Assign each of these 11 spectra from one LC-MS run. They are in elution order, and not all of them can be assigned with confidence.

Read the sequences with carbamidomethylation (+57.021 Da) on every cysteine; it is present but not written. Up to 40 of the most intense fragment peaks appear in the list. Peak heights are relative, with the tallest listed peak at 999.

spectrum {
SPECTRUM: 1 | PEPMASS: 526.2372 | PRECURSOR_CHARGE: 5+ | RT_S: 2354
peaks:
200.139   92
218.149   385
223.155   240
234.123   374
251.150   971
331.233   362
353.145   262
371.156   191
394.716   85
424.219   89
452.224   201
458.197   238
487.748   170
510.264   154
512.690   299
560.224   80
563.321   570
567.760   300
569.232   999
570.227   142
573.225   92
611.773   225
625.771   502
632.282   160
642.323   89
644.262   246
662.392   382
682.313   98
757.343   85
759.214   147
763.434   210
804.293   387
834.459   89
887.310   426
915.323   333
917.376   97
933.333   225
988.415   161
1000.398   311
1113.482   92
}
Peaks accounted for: 218.149 y2 +AK | 331.233 y3 +L | 394.716 y7(2+) | 452.224 y8(2+) +D | 487.748 y9(2+) +A | 567.760 y10(2+) +C | 632.282 y11(2+) +E | 251.150 b2 +IH | 569.232 b9(2+) | 625.771 b10(2+) +L | 682.313 b11(2+) +L | 200.139 y2-H2O | 560.224 b9-H2O(2+) | 223.155 a2 | 458.197 int. ADDR
Candidate: IHKECCHGDLLECADDRADLAK isolated at M+1
Estimated confidence: 90%

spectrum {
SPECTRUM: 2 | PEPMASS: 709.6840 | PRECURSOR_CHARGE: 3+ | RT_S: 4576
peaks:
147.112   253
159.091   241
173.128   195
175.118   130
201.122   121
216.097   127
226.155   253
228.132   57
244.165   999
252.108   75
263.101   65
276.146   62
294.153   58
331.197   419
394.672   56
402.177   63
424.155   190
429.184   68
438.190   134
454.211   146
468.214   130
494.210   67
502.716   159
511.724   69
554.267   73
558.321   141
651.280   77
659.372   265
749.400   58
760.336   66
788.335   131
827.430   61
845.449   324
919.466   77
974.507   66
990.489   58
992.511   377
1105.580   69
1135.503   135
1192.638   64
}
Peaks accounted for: 147.112 y1 +K | 244.165 y2 +P | 331.197 y3 +S | 558.321 y5 +NL | 659.372 y6 +T | 845.449 y7 +W | 992.511 y8 +F | 1192.638 y10 +SI | 990.489 y18(2+) | 263.101 b2 +FN(+0.98) | 468.214 b9(2+) | 511.724 b10(2+) +S | 226.155 y2-H2O | 827.430 y7-H2O | 974.507 y8-H2O | 502.716 b10-H2O(2+) | 173.128 int. SI-CO | 201.122 int. SI | 216.097 int. TN | 228.132 int. IN | 252.108 int. NH | 402.177 int. WTN | 159.091 imm(W)
Candidate: FN(+0.98)GGGHINHSIFWTNLSPK
Estimated confidence: 98%

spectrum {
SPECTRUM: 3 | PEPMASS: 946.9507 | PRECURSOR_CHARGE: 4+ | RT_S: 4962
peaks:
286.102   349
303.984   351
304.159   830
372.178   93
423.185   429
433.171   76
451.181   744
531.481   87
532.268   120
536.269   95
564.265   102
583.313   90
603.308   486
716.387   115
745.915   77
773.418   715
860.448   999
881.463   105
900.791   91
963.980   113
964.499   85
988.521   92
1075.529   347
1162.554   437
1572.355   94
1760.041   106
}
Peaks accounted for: 304.159 y2 +ER | 532.268 y4 +LD | 603.308 y5 +A | 716.387 y6 +L | 773.418 y7 +G | 860.448 y8 +S | 988.521 y9 +Q | 1075.529 y10 +S | 1162.554 y11 +S | 451.181 b4 | 564.265 b5 +I | 286.102 b3-H2O | 433.171 b4-H2O | 423.185 a4 | 536.269 a5
Candidate: STDFIPIKEDFGQEKKPDDVEAMSSQSGLALDER isolated at M+2
Estimated confidence: 70%
Competing matches: STDFIPIKEDFGQ(+0.98)EKKPDDVEAMSSQSGLALDER isolated at M+1 [20%]
Either deamidation, or the instrument picked a heavier isotope.

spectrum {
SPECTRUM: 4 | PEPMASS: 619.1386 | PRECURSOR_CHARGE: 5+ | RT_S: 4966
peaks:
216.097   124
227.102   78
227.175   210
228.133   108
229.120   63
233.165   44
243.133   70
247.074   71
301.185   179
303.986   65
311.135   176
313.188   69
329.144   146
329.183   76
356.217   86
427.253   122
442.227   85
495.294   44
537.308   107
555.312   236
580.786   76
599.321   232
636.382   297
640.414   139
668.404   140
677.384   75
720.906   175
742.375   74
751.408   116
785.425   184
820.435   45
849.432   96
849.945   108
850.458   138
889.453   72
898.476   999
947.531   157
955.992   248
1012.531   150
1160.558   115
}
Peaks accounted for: 537.308 y4 | 636.382 y5 +V | 751.408 y6 +D | 947.531 y8 +PV | 677.384 y11(2+) +HRL | 720.906 y12(2+) +S | 785.425 y13(2+) +E | 849.945 y14(2+) +E | 898.476 y15(2+) +P | 599.321 y15(3+) | 955.992 y16(2+) +D | 1012.531 y17(2+) +I | 227.175 b2 +LL | 356.217 b3 +E | 427.253 b4 +A | 555.312 b5 +Q | 668.404 b6 +I | 216.097 int. TGG | 227.102 int. PE | 228.133 int. GGI | 229.120 int. ID | 243.133 int. LE | 311.135 int. EAQ-H2O | 313.188 int. AQI | 329.144 int. EAQ | 329.183 int. TGGI | 442.227 int. LEAQ
Candidate: LLEAQIATGGIIDPEESHRLPVDVAYKR isolated at M+1
Estimated confidence: 99%

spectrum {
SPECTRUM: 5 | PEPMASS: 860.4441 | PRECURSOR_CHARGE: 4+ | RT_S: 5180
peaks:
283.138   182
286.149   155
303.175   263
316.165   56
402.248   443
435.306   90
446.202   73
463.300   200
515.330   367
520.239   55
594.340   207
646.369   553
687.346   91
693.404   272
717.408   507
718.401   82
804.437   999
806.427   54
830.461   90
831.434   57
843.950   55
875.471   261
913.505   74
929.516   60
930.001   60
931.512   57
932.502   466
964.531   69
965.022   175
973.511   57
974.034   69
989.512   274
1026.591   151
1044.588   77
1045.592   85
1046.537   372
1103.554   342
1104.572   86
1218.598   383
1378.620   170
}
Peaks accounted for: 303.175 y2 +QR | 402.248 y3 +V | 515.330 y4 +L | 646.369 y5 +M | 717.408 y6 +A | 804.437 y7 +S | 875.471 y8 +A | 932.502 y9 +G | 989.512 y10 +G | 1046.537 y11 +G | 1103.554 y12 +G | 1218.598 y13 +N(+0.98) | 1378.620 y14 +C | 463.300 b4 | 594.340 b5 +M | 693.404 b6 +V | 830.461 b7 +H | 931.512 b8 +T | 1044.588 b9 +L | 286.149 y2-NH3 | 913.505 b8-H2O | 1026.591 b9-H2O | 964.531 b18-H2O(2+) | 965.022 b18-NH3(2+) | 435.306 a4 | 283.138 int. PGQ | 316.165 int. AML | 446.202 int. PGQY | 1045.592 b9 isotope
Candidate: IVIHMVHTLKPGQYGLASICN(+0.98)GGGGASAMLVQR isolated at M+2
Estimated confidence: 90%

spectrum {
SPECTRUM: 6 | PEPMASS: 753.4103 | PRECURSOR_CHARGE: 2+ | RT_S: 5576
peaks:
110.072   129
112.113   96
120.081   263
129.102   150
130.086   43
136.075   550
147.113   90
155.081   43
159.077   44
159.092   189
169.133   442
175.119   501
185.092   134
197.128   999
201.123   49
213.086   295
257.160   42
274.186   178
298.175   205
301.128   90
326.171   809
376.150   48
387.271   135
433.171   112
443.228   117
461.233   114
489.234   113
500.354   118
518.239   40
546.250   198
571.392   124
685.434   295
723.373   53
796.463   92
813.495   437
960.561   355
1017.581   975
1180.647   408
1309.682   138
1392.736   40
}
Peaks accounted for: 175.119 y1 +R | 274.186 y2 +V | 387.271 y3 +L | 500.354 y4 +L | 571.392 y5 +A | 685.434 y6 +N | 813.495 y7 +Q | 960.561 y8 +F | 1017.581 y9 +G | 1180.647 y10 +Y | 1309.682 y11 +E | 197.128 b2 +(+26.02)-LG | 326.171 b3 +E | 489.234 b4 +Y | 546.250 b5 +G | 257.160 y2-NH3 | 796.463 y7-NH3 | 112.113 a1 | 169.133 a2 | 298.175 a3 | 120.081 imm(F) | 136.075 imm(Y)
Candidate: (+26.02)-LGEYGFQNALLVR
Estimated confidence: 85%

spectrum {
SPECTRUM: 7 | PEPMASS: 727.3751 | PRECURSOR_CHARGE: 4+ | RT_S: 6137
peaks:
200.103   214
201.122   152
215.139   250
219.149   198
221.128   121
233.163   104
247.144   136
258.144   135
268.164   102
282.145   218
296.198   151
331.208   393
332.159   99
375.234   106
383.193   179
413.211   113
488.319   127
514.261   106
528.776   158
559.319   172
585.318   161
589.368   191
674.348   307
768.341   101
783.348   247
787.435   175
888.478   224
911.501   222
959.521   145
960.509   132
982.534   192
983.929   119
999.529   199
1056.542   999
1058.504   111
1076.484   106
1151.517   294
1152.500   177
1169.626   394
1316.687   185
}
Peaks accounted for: 375.234 y3 +SLR | 488.319 y4 +L | 589.368 y5 +T | 999.529 y9 | 1056.542 y10 +G | 528.776 y10(2+) | 1169.626 y11 +I | 585.318 y11(2+) | 1316.687 y12 +F | 1076.484 b9 | 783.348 b7-H2O
Candidate: EADLDKEFQLPTTTFIGGSEHTLSLR isolated at M+1
Estimated confidence: 90%

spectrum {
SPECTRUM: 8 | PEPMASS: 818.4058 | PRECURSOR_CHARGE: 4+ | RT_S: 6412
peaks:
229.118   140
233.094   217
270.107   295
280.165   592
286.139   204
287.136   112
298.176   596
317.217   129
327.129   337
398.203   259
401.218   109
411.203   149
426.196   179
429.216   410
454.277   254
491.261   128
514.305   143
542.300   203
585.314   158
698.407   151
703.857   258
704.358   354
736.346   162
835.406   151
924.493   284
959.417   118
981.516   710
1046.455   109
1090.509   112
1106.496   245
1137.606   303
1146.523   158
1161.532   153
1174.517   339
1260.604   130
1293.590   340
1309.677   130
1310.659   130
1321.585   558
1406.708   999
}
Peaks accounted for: 317.217 y3 +AVK | 454.277 y4 +H | 585.314 y5 +M | 698.407 y6 +L | 924.493 y8 +PE | 981.516 y9 +G | 491.261 y9(2+) | 1137.606 y11 +GV | 1406.708 y14 +PGD | 703.857 y14(2+) | 287.136 b3 +SQA | 1046.455 b9 | 1174.517 b11 +GA | 1321.585 b12 +F | 270.107 b3-NH3 | 1146.523 a11 | 1293.590 a12 | 229.118 int. VE | 233.094 int. TM | 280.165 int. PVT-H2O | 286.139 int. VEG | 298.176 int. PVT | 327.129 int. PGDG | 426.196 int. PGDGV | 429.216 int. PVTM | 542.300 int. PVTML | 704.358 y14(2+) isotope
Candidate: SQAEDMRVEGAFPVTMLPGDGVGPELMHAVK isolated at M+2
Estimated confidence: 90%

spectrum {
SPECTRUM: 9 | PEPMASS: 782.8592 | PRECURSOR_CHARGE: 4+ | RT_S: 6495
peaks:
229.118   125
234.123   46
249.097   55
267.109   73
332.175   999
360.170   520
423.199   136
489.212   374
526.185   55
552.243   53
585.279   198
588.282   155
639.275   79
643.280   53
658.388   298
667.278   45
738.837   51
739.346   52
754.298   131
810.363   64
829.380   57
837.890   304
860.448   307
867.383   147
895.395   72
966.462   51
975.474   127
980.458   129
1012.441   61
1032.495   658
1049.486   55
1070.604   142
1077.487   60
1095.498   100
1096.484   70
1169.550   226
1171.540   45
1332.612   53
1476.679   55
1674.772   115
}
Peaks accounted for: 658.388 y5 | 860.448 y7 +SD | 975.474 y8 +D | 1032.495 y9 +G | 1169.550 y10 +H | 585.279 y10(2+) | 1332.612 y11 +Y | 1476.679 y13 +GS | 738.837 y13(2+) | 1674.772 y15 +PT | 837.890 y15(2+) | 895.395 y16(2+) +D | 360.170 b2 +(+26.02)-FW | 489.212 b3 +E | 588.282 b4 +V | 1077.487 b19(2+) | 829.380 y15-NH3(2+) | 332.175 a2 | 229.118 int. EV | 249.097 int. EH-H2O | 267.109 int. EH | 423.199 int. HGID | 643.280 int. PTGSYH | 739.346 y13(2+) isotope
Candidate: (+26.02)-FWEVISDEHGIDPTGSYHGDSDLQLER
Estimated confidence: 40%

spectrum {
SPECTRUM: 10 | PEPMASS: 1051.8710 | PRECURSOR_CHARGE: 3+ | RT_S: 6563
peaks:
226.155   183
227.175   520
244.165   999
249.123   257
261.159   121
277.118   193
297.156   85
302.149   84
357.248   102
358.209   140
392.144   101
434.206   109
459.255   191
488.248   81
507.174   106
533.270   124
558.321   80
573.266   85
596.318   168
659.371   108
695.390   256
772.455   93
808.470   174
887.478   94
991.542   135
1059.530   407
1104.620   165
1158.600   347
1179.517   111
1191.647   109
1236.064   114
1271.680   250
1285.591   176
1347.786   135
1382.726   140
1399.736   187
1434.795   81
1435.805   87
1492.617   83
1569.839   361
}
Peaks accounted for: 244.165 y2 +PK | 357.248 y3 +I | 1347.786 y12 | 1434.795 y13 +S | 227.175 b2 +II | 226.155 y2-H2O | 297.156 int. PQA | 392.144 int. FED | 507.174 int. FEDD | 596.318 int. PTHFL | 695.390 int. PTHFLV | 1435.805 y13 isotope
Candidate: IIFEDDQCLAFHDISPQAPTHFLVIPK isolated at M+2
Estimated confidence: 55%

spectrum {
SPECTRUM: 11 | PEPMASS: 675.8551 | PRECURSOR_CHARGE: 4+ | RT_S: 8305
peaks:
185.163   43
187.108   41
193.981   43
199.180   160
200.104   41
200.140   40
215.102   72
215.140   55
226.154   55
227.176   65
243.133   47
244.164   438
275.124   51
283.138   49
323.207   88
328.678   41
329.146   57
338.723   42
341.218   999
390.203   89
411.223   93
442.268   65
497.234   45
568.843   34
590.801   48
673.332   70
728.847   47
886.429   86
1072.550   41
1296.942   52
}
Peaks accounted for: 244.164 y2 +PK | 341.218 y3 +P | 442.268 y4 +T | 1072.550 y9 | 673.332 y12(2+) +ASD | 215.102 b2 +VD | 329.146 b3 +N | 497.234 b5 +PA | 886.429 b8 +IEF | 226.154 y2-H2O | 323.207 y3-H2O | 728.847 y13-NH3(2+) | 187.108 a2 | 199.180 int. LL-CO | 200.104 int. QA | 215.140 int. IE-CO | 227.176 int. LL | 243.133 int. IE | 275.124 int. HH | 283.138 int. NPA | 390.203 int. IEF | 411.223 int. PAIE
Candidate: VDNPAIEFLLLQASDGIHHWTPPK isolated at M+2
Estimated confidence: 85%

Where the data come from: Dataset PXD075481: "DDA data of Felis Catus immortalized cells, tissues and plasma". The sample originates from Felis catus. Digested with trypsin. Instrument: Q Exactive HF (fragmentation by HCD).